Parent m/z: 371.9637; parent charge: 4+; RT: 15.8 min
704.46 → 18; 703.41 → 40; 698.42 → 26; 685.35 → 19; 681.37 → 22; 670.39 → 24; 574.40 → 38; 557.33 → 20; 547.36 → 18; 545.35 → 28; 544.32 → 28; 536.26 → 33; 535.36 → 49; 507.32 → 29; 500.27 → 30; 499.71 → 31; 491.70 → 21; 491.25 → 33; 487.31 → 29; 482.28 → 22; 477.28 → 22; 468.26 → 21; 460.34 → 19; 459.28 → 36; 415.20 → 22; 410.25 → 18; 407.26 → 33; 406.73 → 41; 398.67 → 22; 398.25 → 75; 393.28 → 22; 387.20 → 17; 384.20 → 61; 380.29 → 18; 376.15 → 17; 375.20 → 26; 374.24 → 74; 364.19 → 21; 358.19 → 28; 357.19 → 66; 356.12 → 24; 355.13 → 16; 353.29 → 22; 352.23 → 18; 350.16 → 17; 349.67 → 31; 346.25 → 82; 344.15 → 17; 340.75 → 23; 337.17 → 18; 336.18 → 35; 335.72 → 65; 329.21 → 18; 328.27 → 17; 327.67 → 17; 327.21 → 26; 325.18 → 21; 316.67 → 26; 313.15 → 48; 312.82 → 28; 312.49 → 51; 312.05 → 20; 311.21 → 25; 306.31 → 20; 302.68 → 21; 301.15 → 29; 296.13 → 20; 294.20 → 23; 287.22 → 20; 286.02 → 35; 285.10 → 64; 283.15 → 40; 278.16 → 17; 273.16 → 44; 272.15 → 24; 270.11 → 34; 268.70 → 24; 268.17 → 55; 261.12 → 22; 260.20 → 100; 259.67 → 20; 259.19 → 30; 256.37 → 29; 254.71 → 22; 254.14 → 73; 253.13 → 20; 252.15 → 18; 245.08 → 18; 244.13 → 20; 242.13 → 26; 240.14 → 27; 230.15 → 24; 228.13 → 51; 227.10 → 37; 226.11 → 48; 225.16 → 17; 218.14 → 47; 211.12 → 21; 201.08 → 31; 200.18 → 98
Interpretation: RKLHYNEGLNIK
P(correct): 99%
Other candidates: none found
Chemical formula: C66H109N21O18; Bond coverage: 8 of 11; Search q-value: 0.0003; Observed mass: 1483.826 Da; Residues the ladder does not order: R1-L3, I11-K12
Assignments:
260.20: y2 +IK
374.24: y3 +N
487.31: y4 +L
544.32: y5 +G
398.25: b3 +RKL
535.36: b4 +H
698.42: b5 +Y
349.67: b5++
406.73: b6++ +N
499.71: b8++ +EG
380.29: b3-H2O
681.37: b5-NH3
268.17: b4++ or b2-NH3
375.20: y3 isotope

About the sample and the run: Sample from Homo sapiens. Cleavage enzyme: trypsin. Spectra were recorded on LTQ Orbitrap using HCD fragmentation. Fragment masses are of low resolution, good to about 0.5 m/z.